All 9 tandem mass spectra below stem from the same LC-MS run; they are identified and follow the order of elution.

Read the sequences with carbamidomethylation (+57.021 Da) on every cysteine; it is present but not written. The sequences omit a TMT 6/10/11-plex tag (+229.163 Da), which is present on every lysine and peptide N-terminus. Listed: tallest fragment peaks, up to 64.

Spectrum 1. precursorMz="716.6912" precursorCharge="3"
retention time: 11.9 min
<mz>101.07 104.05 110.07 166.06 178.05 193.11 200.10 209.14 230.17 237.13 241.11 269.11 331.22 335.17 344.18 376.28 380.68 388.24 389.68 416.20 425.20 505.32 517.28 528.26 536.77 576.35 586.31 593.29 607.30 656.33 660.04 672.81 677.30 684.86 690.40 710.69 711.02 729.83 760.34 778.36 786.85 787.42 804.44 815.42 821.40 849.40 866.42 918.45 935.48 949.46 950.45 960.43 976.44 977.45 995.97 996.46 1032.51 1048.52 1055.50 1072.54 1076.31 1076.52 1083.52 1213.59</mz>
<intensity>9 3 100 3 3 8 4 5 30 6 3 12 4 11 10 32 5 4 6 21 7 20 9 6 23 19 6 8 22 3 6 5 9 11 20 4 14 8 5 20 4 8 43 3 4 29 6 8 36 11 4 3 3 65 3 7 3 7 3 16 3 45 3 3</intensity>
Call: TGECTAQVHMNNAEK
Certainty: 0.99
Modifications: only the fixed ones | Molecular formula: C82[13C]8H148N24[15N]2O30S2 | Precursor error: +0.6 ppm | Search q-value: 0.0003
Ion assignments: Q immonium 101.07, M immonium 104.05, H immonium 110.07, int. AQ 200.10, int. VH-CO 209.14, whole tag 230.17, int. VH 237.13, int. HM-CO 241.11, int. HM 269.11, b1 331.22, y1 376.28, b2 388.24, y2 505.32, b3 517.28, y7-NH3²⁺ 528.26, y7²⁺ 536.77, y3 576.35, y8²⁺ 586.31, b9²⁺ 607.30, b10²⁺ 672.81, b4 677.30, y4 690.40, precursor-H2O³⁺ 710.69, precursor-NH3³⁺ 711.02, b11²⁺ 729.83, b5-H2O 760.34, b5 778.36, b12²⁺ 786.85, y5-NH3 787.42, y5 804.44, a6 821.40, b6 849.40, y6-NH3 918.45, y6 935.48, a7 949.46, b7-NH3 960.43, b7 977.45, y7-NH3 1055.50, y7 1072.54, b8 1076.52, b9 1213.59

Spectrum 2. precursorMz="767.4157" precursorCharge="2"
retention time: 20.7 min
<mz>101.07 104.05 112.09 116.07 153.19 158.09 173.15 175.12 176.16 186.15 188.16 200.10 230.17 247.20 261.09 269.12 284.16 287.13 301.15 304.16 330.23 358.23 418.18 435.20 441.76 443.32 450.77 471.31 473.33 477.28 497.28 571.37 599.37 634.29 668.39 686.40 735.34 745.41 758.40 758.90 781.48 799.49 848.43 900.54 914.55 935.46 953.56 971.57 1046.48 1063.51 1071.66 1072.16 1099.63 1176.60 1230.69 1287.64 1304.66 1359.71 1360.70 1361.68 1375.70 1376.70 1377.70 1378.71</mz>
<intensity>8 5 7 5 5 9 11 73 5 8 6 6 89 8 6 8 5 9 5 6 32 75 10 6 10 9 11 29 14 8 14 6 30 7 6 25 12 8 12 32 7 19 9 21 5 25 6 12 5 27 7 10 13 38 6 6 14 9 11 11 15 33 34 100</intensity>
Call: QLQSLTAQMER
Certainty: 0.99
Modifications: only the fixed ones | Molecular formula: C61[13C]4H113N18[15N]O21S | Precursor error: -1.0 ppm | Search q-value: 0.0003
Ion assignments: Q immonium 101.07, M immonium 104.05, R-NH3 immonium 112.09, y1-NH3 158.09, y1 175.12, int. AQ 200.10, whole tag 230.17, int. ME 261.09, y2-NH3 287.13, int. TAQ 301.15, y2 304.16, a1 330.23, b1 358.23, y3-NH3 418.18, y3 435.20, a2 443.32, b2 471.31, a3 571.37, b3 599.37, y5 634.29, b4-H2O 668.39, b4 686.40, y6 735.34, precursor-H2O²⁺ 758.40, precursor-NH3²⁺ 758.90, b5-H2O 781.48, b5 799.49, y7 848.43, b6 900.54, y8 935.46, b7-H2O 953.56, b7 971.57, y9-NH3 1046.48, y9 1063.51, b8 1099.63, y10 1176.60, b10 1359.71, b10 isotope 1360.70

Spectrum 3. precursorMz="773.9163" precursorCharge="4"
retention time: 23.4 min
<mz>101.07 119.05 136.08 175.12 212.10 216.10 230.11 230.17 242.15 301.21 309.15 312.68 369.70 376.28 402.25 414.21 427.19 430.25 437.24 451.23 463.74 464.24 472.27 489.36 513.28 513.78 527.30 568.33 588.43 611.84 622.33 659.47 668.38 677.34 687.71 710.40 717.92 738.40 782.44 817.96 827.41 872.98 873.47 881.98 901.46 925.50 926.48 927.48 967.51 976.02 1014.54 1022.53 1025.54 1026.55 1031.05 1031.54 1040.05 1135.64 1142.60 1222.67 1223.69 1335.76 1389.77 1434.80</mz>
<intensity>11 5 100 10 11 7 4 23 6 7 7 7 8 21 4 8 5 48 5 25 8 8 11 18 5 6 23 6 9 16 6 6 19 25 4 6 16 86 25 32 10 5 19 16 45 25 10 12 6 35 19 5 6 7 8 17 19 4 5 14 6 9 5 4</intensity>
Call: AEPPNYLQTSQAEVLSTKPNYQR
Certainty: 0.99
Modifications: only the fixed ones | Molecular formula: C131[13C]8H220N34[15N]2O43 | Precursor error: +0.5 ppm | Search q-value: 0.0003
Ion assignments: Q immonium 101.07, Y immonium 136.08, y1 175.12, int. PN 212.10, int. SQ 216.10, int. QT 230.11, whole tag 230.17, int. LQ 242.15, b1 301.21, int. PPN 309.15, a2 402.25, b2 430.25, b3 527.30, y7²⁺ 568.33, y8²⁺ 611.84, y9²⁺ 668.38, y5 677.34, a5 710.40, y10²⁺ 717.92, b5 738.40, y11²⁺ 782.44, y12²⁺ 817.96, y13-H2O²⁺ 872.98, y13-NH3²⁺ 873.47, y13²⁺ 881.98, b6 901.46, y14²⁺ 925.50, y15-NH3²⁺ 967.51, y15²⁺ 976.02, b7 1014.54, y16-H2O²⁺ 1031.05, y16-NH3²⁺ 1031.54, y16²⁺ 1040.05, y7 1135.64, b8 1142.60, y8 1222.67, y9 1335.76
Probable co-eluting peptide: GGQPEEVVVDGSSSTAVLK [z=3] - y1 376.28, b3 472.27, y2 489.36, y3 588.43, y4 659.47, b6 827.41, b8 1025.54

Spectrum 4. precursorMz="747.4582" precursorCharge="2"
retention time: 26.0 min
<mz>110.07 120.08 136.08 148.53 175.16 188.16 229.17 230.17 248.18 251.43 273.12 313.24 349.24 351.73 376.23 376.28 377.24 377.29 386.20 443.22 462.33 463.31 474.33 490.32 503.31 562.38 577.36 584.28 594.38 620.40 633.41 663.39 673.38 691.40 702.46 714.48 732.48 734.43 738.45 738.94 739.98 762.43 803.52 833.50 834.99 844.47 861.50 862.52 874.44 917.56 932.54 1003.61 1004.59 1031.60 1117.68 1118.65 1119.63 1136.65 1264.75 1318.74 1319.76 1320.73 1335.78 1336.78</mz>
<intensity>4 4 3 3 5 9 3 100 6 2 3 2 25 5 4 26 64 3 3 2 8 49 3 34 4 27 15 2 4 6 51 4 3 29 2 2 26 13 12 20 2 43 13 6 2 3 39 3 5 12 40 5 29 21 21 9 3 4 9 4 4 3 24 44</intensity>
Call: FLSNAVAVSK
Certainty: 0.99
Modifications: only the fixed ones | Molecular formula: C63[13C]8H118N14[15N]2O18 | Precursor error: -0.0 ppm | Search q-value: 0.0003
Ion assignments: F immonium 120.08, whole tag 230.17, int. SNA 273.12, a1 349.24, y1 376.28, b1 377.24, int. LSNA 386.20, a2 462.33, y2 463.31, b2 490.32, y3 562.38, b3 577.36, y4 633.41, b4-H2O 673.38, b4 691.40, y5 732.48, precursor-H2O²⁺ 738.45, precursor-NH3²⁺ 738.94, b5 762.43, y6 803.52, a6 833.50, b6-NH3 844.47, b6 861.50, y7 917.56, b7 932.54, a8 1003.61, y8 1004.59, b8 1031.60, y9 1117.68, b9 1118.65

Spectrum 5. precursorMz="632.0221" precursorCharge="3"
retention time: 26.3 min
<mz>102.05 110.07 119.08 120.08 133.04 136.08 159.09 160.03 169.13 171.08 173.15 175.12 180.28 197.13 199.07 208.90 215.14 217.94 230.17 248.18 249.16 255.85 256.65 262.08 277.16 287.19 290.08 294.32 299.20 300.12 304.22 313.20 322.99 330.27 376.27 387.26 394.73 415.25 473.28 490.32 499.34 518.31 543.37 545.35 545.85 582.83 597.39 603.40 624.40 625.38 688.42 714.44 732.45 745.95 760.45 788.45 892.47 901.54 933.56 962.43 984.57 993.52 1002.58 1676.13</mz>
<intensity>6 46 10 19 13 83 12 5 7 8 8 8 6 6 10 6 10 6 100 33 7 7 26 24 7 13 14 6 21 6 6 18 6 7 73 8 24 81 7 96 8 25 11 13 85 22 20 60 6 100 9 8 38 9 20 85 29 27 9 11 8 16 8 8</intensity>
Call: GQPLYLTCELNK
Certainty: 0.99
Modifications: only the fixed ones | Molecular formula: C79[13C]8H142N18[15N]2O24S | Precursor error: +0.5 ppm | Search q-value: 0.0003
Ion assignments: E immonium 102.05, C(cam) immonium 133.04, Y immonium 136.08, int. LT-H2O 197.13, int. LT 215.14, whole tag 230.17, int. LY-CO 249.16, int. TC 262.08, int. LY 277.16, b1 287.19, int. CE 290.08, y1 376.27, a2 387.26, b2 415.25, y2 490.32, a4 597.39, y3 603.40, b4 625.38, y4 732.45, a5 760.45, b5 788.45, y5 892.47, b6 901.54, b7-H2O 984.57, y6 993.52, b7 1002.58

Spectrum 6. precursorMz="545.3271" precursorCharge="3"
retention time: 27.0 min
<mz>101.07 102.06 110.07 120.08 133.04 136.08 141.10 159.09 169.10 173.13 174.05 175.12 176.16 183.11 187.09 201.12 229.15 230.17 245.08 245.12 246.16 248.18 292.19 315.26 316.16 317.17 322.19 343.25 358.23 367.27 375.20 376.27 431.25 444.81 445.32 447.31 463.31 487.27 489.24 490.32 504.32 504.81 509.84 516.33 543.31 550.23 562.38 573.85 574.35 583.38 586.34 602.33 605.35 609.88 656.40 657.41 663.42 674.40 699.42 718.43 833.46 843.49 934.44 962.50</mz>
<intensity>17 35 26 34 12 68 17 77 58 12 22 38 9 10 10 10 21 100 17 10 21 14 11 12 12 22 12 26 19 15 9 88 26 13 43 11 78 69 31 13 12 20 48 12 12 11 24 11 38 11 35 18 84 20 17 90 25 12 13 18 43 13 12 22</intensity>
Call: NSILWQTVSK
Certainty: 0.99
Modifications: only the fixed ones | Molecular formula: C69[13C]8H126N16[15N]2O20 | Precursor error: -0.6 ppm | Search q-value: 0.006
Ion assignments: Q immonium 101.07, W immonium 159.09, whole tag 230.17, y1 376.27, b2 431.25, y2 463.31, a3 516.33, y3 562.38, b4 657.41, y4 663.42, b5 843.49

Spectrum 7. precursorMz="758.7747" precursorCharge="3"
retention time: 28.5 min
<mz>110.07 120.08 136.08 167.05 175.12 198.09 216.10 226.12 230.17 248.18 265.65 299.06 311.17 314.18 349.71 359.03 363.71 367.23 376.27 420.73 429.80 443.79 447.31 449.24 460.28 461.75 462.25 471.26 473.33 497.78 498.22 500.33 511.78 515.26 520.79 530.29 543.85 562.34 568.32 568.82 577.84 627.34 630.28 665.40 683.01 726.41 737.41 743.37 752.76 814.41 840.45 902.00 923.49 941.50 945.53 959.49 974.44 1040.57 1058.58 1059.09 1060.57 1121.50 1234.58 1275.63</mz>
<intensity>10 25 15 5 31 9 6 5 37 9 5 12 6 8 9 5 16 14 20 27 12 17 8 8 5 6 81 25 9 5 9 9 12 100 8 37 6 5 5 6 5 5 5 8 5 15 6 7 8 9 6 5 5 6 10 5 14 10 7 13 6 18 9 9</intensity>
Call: KEGLISQDGSSLEALLR
Certainty: 0.90
Modifications: only the fixed ones | Molecular formula: C93[13C]8H174N24[15N]2O32 | Precursor error: +1.1 ppm | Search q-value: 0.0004
Ion assignments: y1 175.12, whole tag 230.17, b4²⁺ 443.79, b5²⁺ 500.33, b6²⁺ 543.85, b8²⁺ 665.40, b10²⁺ 737.41, precursor-H2O³⁺ 752.76, b13²⁺ 902.00, y9 945.53, y10 1060.57, y12 1275.63
Probable co-eluting peptide: HYPVNTVIFCALDPQDR [z=3] - y4 515.26, b2 530.29, y5 630.28, b4 726.41, y6 743.37, y7 814.41, b5 840.45, b6 941.50, y8 974.44, b7 1040.57, y9 1121.50, y10 1234.58

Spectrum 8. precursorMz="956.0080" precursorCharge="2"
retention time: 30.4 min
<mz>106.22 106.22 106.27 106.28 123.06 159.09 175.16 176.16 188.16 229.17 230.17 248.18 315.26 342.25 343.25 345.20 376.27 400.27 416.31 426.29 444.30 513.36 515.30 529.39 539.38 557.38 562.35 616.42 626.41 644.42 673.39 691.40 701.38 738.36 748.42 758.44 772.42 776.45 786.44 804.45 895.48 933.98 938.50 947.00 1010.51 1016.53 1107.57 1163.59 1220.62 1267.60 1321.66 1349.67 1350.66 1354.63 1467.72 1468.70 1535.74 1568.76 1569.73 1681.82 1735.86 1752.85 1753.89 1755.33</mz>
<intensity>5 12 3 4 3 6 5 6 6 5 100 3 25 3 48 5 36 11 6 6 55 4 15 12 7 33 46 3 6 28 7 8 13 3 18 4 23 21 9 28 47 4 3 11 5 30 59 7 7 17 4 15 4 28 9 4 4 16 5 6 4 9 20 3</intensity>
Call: LTISCPDFGEWK
Certainty: 0.99
Modifications: only the fixed ones | Molecular formula: C82[13C]8H137N17[15N]2O24S | Precursor error: +0.0 ppm | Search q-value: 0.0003
Ion assignments: W immonium 159.09, whole tag 230.17, a1 315.26, b1 343.25, y1 376.27, a2 416.31, b2-H2O 426.29, b2 444.30, a3 529.39, b3-H2O 539.38, b3 557.38, y2 562.35, a4 616.42, b4-H2O 626.41, b4 644.42, y3-H2O 673.39, y3 691.40, y4 748.42, a5 776.45, b5-H2O 786.44, b5 804.45, y5 895.48, precursor-H2O²⁺ 947.00, y6 1010.51, b7 1016.53, y7 1107.57, b8 1163.59, b9 1220.62, y8 1267.60, y9 1354.63, y10 1467.72, b11 1535.74, y11 1568.76

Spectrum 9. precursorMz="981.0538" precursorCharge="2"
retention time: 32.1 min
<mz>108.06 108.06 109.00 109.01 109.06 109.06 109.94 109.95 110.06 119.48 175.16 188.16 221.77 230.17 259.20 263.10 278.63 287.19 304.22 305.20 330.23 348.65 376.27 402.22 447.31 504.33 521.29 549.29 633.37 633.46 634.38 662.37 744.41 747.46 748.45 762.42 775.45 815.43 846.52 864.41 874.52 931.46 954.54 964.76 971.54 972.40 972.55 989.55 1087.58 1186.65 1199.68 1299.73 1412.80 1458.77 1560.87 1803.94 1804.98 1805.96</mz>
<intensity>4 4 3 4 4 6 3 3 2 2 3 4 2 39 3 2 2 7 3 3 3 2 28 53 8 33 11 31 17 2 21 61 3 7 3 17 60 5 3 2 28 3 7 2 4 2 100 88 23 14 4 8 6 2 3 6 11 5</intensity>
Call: GDFLLVDPIEEGAK
Certainty: 0.99
Modifications: only the fixed ones | Molecular formula: C84[13C]8H147N17[15N]2O27 | Precursor error: +0.4 ppm | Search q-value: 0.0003
Ion assignments: whole tag 230.17, a1 259.20, int. DF 263.10, b1 287.19, y1 376.27, b2 402.22, y2 447.31, y3 504.33, a3 521.29, b3 549.29, y4 633.37, a4 634.38, b4 662.37, y5-H2O 744.41, a5 747.46, y5 762.42, b5 775.45, a6 846.52, b6 874.52, y7-H2O 954.54, b7-H2O 971.54, y7 972.55, b7 989.55, y8 1087.58, y9 1186.65, b9 1199.68, y10 1299.73, y11 1412.80

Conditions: The specimen is from Gallus gallus. Bursa ground in liquid nitrogen, TCA/acetone precipitation, SDS lysis, trypsin digestion, TMT labelling and pooling, high-pH reversed-phase fractionation into 6 fractions; nanoLC (EASY-nLC 1000) Q Exactive Plus DDA. Conditions of this sample: strain: specific-pathogen-free chicken; material: bursa of Fabricius; fraction: 5. The enzyme used for digestion was trypsin. How were the spectra acquired? On Q Exactive Plus, using HCD.